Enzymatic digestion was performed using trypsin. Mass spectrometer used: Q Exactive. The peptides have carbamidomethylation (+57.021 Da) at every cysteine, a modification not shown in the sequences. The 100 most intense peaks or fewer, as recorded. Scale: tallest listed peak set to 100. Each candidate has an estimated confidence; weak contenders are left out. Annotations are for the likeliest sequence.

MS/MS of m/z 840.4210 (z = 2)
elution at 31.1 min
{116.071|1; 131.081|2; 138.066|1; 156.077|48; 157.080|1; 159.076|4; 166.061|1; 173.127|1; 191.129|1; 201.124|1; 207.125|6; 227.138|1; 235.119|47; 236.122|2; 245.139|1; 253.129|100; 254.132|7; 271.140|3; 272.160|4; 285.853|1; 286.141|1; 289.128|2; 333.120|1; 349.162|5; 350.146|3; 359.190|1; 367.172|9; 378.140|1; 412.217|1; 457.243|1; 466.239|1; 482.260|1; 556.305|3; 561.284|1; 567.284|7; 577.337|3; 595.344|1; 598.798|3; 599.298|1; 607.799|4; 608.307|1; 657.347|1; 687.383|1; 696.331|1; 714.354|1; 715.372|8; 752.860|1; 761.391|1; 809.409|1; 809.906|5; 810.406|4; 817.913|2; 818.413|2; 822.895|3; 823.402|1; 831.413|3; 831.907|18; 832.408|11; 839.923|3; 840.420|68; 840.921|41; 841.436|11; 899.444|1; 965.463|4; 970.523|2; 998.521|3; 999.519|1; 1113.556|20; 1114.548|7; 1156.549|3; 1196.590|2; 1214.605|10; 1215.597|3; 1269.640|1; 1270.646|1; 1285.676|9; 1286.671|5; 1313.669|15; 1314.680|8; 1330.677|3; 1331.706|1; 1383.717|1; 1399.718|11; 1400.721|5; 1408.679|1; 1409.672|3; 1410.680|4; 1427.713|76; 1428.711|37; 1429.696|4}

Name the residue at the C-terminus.
Histidine, i.e. H.

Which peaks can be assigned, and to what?
y1 +H (156.077), y2 +P (253.129), y3 +N (367.172), y4 +V (466.239), y5 +T (567.284), y9 (965.463), y10(2+) +R (561.284), y13 +SAE (1408.679), y14(2+) +L (761.391), b2 +SA (159.076), b3 +L (272.160), b4 +S (359.190), b7 +AER (715.372), b9 +PS (899.444), b10 +V (998.521), b11 +D (1113.556), b12 +T (1214.605), b12(2+) (607.799), b13 +V (1313.669), b13(2+) (657.347), b14 +N (1427.713), b14(2+) (714.354), y1-H2O (138.066), y2-H2O (235.119), y3-H2O (349.162), y3-NH3 (350.146), y13-NH3(2+) (696.331), y14-NH3(2+) (752.860), b5-H2O (412.217), b12-H2O (1196.590), b12-H2O(2+) (598.798), b14-H2O (1409.672), b14-NH3 (1410.680), a2 (131.081), a10 (970.523), a13 (1285.676), a14 (1399.718), precursor-H2O(2+) (831.413), precursor-NH3(2+) (831.907), precursor(2+) (840.420), LS-CO internal (173.127), LS internal (201.124), PSVDTV internal (599.298), y1 iso1 (157.080), y2-H2O iso1 (236.122), y2 iso1 (254.132), b12(2+) iso1 (608.307), precursor-NH3(2+) iso1 (832.408), precursor(2+) iso1 (840.921), b10 iso1 (999.519), a13 iso1 (1286.671), b13 iso1 (1314.680), a14 iso1 (1400.721), b14 iso1 (1428.711)

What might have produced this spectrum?
SALSAERPSVDTVNPH
Posterior probability: 99%

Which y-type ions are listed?
y1, y2, y3, y4, y5, y9, y10, y13 and y14.